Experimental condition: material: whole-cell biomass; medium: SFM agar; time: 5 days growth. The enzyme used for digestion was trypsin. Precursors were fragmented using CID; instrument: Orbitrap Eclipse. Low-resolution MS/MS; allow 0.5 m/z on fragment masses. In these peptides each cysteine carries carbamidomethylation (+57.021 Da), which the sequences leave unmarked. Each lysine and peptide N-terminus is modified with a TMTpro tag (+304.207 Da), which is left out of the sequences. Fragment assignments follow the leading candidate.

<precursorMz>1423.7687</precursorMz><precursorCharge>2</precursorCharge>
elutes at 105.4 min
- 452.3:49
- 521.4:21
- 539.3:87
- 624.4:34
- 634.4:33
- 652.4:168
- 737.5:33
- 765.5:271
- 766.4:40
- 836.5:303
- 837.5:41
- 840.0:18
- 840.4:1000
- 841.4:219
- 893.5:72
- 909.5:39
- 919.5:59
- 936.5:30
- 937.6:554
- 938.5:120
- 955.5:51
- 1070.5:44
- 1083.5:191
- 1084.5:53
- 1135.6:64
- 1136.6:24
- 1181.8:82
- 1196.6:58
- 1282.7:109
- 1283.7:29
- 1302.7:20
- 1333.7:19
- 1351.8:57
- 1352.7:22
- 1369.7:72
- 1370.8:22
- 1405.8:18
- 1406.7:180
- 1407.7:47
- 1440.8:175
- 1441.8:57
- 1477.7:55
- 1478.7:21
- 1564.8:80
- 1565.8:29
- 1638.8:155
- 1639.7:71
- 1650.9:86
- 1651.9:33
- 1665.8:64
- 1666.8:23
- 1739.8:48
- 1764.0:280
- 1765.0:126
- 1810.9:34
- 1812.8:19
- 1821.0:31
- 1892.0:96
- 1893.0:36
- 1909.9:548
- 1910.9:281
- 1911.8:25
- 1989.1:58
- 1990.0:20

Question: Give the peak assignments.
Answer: 840.4 y8+; 955.5 y9+; 1083.5 y11+; 1196.6 y12+; 1406.7 y14+; 1477.7 y15+; 1564.8 y16+; 1665.8 y17+; 1909.9 y19+; 452.3 b1+; 539.3 b2+; 652.4 b3+; 765.5 b4+; 836.5 b5+; 937.6 b6+; 1181.8 b8+; 1282.7 b9+; 1369.7 b10+; 1440.8 b11+; 1650.9 b13+; 1764.0 b14+; 1821.0 b15+; 1892.0 b16+; 521.4 b2-H2O+; 634.4 b3-H2O+; 919.5 b6-H2O+; 1351.8 b10-H2O+; 1989.1 b17-H2O+; 624.4 a3+; 737.5 a4+; 909.5 a6+; 766.4 b4+ isotope; 837.5 b5+ isotope; 841.4 y8+ isotope; 938.5 b6+ isotope; 1084.5 y11+ isotope; 1283.7 b9+ isotope; 1370.8 b10+ isotope; 1407.7 y14+ isotope; 1441.8 b11+ isotope; 1478.7 y15+ isotope; 1565.8 y16+ isotope; 1651.9 b13+ isotope; 1666.8 y17+ isotope; 1765.0 b14+ isotope; 1910.9 y19+ isotope; 1990.0 b17-H2O+ isotope

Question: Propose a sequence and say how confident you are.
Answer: FSLIATPFTSAPLIGADPGLADDPR
Reliability: 0.99

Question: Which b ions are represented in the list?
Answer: b1, b2, b3, b4, b5, b6, b8, b9, b10, b11, b13, b14, b15 and b16.